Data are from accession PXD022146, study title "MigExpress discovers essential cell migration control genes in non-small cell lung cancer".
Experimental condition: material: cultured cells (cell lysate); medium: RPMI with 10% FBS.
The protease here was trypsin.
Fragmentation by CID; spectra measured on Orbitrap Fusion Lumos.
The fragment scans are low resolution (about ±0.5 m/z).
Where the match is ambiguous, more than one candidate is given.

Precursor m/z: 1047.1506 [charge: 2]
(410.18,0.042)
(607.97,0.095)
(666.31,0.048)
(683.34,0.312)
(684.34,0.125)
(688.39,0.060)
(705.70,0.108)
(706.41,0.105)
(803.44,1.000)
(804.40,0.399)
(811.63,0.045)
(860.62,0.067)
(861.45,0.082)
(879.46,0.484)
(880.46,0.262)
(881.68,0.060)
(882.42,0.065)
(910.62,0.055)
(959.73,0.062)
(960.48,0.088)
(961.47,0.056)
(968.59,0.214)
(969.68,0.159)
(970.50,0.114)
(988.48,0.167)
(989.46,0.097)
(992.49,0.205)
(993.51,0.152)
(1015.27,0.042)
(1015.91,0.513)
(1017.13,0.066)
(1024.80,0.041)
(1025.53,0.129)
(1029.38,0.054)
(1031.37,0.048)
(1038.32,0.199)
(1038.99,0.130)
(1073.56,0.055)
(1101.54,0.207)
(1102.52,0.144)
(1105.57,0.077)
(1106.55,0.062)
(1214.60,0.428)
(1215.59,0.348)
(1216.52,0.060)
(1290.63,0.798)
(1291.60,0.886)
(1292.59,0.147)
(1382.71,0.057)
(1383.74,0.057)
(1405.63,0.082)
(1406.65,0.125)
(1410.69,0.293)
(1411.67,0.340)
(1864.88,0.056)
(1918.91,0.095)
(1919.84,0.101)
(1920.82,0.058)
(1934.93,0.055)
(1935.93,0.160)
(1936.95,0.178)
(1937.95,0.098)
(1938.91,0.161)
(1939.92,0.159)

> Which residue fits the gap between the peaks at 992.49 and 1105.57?
With a residue mass of 113.08, leucine or isoleucine (L/I) matches the gap of 113.08.

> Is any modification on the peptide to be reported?
Yes: a TMT 6/10/11-plex tag on the N-terminus and a TMT 6/10/11-plex tag on K2.

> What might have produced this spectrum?
(tmt)-TK(tmt)DGQILPVPNVVVR [confident]

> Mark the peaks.
683.34 = y6; 879.46 = y8; 992.49 = y9; 1105.57 = y10; 1290.63 = y12; 1405.63 = y13; 882.42 = y14(2+); 688.39 = b2; 803.44 = b3; 988.48 = b5; 1101.54 = b6; 1214.60 = b7; 607.97 = b7(2+); 1410.69 = b9; 910.62 = b13(2+); 666.31 = y6-17; 960.48 = a5; 1073.56 = a6; 1382.71 = a9; 861.45 = y8-18 or b12(2+); 1038.32 = precursor-18(2+); 1038.99 = precursor-17(2+); 684.34 = y6 M+1; 804.40 = b3 M+1; 880.46 = y8 M+1; 989.46 = b5 M+1; 993.51 = y9 M+1; 1102.52 = b6 M+1; 1106.55 = y10 M+1; 1215.59 = b7 M+1

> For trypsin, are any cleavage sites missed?
The missed-cleavage count is 1, with no cut after K2.

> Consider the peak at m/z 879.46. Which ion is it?
m/z 879.46 is identified as y8, representing the last 8 residues (PVPNVVVR), charge 1+.

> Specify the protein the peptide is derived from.
Protein RCC2 (RCC2, Q9P258), residues 319 to 333.